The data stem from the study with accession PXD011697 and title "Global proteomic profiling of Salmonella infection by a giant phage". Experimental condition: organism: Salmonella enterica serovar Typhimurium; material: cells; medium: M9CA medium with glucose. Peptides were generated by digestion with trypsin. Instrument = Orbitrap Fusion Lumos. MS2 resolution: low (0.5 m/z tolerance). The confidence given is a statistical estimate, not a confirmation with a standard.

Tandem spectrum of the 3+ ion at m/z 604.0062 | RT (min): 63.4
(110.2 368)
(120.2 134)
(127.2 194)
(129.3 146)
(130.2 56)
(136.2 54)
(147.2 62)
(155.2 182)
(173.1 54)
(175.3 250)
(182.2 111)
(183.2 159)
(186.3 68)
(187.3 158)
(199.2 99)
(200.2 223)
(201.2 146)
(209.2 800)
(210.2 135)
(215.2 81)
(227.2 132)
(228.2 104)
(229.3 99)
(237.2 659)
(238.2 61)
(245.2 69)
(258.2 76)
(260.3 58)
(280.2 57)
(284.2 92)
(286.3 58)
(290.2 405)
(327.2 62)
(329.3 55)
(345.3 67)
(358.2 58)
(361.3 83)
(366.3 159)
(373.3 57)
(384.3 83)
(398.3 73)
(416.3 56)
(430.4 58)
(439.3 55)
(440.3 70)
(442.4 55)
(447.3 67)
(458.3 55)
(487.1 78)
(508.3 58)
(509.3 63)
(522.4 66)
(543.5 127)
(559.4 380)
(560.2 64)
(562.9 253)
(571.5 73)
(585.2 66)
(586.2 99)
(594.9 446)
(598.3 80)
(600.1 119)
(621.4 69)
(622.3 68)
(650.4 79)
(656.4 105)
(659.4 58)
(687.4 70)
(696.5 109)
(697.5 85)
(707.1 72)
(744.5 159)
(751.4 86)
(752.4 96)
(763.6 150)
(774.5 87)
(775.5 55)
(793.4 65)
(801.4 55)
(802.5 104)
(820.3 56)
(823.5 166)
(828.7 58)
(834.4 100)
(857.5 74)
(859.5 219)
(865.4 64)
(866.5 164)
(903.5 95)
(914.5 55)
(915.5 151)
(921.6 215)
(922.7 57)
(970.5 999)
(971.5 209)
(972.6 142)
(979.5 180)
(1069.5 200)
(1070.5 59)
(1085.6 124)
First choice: GPENTLILIDGKPVTSR
Chance of being right: 99%
Mods: none
Chemical formula: C79H136N22O26
Share of listed intensity explained: 21%
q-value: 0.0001
Measured neutral mass: 1808.997 Da
Labelled peaks: 127.2 -> a2 | 155.2 -> b2 | 175.3 -> y1 | 182.2 -> y3++ | 245.2 -> y2-NH3 | 280.2 -> y5++ | 284.2 -> b3 | 345.3 -> y3-H2O | 398.3 -> b4 | 430.4 -> y8++ | 487.1 -> y9++ | 543.5 -> y10++ | 559.4 -> y5 | 560.2 -> y5 isotope | 598.3 -> parent-H2O+++ | 600.1 -> y11++ | 656.4 -> y12++ | 687.4 -> y6 | 707.1 -> y13++ | 744.5 -> y7 | 828.7 -> y15++ | 859.5 -> y8 | 1085.6 -> y10